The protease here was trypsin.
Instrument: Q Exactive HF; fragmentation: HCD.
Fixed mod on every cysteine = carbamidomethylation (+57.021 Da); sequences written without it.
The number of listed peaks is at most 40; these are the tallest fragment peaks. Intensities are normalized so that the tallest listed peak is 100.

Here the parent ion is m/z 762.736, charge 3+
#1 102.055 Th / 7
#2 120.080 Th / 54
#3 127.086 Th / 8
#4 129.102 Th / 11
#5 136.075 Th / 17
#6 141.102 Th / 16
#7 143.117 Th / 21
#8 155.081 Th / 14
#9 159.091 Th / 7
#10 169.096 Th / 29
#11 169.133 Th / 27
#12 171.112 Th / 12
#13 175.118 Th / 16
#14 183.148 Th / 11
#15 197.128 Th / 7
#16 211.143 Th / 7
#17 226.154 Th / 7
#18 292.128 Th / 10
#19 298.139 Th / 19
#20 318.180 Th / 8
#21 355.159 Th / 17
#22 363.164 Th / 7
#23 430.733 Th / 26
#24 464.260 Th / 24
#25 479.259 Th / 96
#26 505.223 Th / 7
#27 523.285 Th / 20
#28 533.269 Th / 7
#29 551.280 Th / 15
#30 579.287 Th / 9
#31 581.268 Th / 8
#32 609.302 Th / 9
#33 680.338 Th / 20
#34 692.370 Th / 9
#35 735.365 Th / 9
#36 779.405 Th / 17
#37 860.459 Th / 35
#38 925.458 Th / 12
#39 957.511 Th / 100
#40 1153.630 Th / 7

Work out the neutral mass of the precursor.
2285.186 Da, the result of (m/z minus 1.00728) times 3.

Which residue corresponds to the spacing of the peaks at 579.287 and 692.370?
Gap of 113.083 observed, consistent with residue mass 113.084 for leucine or isoleucine (L/I).

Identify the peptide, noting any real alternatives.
{"VAFAGYAVPAEGPVPPAIDFAAR": 0.99}

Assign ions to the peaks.
102.055 → imm. E
120.080 → imm. F
127.086 → GP-CO internal
136.075 → imm. Y
141.102 → PA-CO internal
143.117 → a2
155.081 → GP internal
169.096 → PA internal
169.133 → VP-CO internal
171.112 → b2
175.118 → y1
197.128 → VP internal
292.128 → AGY internal
298.139 → PAE internal
318.180 → b3
355.159 → PAEG internal
363.164 → AGYA internal
430.733 → y8++
464.260 → y4
479.259 → y9++
551.280 → PAEGPV internal
579.287 → y5
609.302 → b6
680.338 → b7
692.370 → y6
779.405 → b8
860.459 → y8
957.511 → y9
1153.630 → y11